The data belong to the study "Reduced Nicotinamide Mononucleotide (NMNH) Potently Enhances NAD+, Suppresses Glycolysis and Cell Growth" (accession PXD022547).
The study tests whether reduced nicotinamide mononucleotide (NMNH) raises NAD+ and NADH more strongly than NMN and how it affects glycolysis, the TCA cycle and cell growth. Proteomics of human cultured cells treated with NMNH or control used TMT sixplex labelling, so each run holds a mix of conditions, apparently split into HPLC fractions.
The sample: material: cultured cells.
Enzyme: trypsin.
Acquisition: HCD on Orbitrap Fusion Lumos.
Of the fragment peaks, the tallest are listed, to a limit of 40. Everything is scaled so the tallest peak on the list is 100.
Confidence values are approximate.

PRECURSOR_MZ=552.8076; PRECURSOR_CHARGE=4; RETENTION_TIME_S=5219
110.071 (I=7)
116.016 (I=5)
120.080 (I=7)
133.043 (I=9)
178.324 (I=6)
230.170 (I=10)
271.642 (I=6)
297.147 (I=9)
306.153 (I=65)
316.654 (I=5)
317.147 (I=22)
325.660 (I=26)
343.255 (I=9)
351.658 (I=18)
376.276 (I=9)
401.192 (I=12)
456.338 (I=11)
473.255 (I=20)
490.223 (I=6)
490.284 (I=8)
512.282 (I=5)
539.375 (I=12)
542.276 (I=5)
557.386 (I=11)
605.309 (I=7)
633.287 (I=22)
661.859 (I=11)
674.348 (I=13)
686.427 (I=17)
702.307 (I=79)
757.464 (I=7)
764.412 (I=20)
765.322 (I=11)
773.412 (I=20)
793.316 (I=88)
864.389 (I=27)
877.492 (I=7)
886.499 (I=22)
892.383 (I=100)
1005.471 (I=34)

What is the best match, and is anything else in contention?
(+229.16)-ILTEAEIDAHLVALAERD (99%)

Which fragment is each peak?
H immonium = 110.071, intact tag = 230.170, b1 = 343.255, b2 = 456.338, y4 = 490.223, y9^2 = 512.282, b3-H2O = 539.375, b3 = 557.386, y11^2 = 605.309, b10^2 = 661.859, y6 = 674.348, b4 = 686.427, b5 = 757.464, y7 = 773.412, b6 = 886.499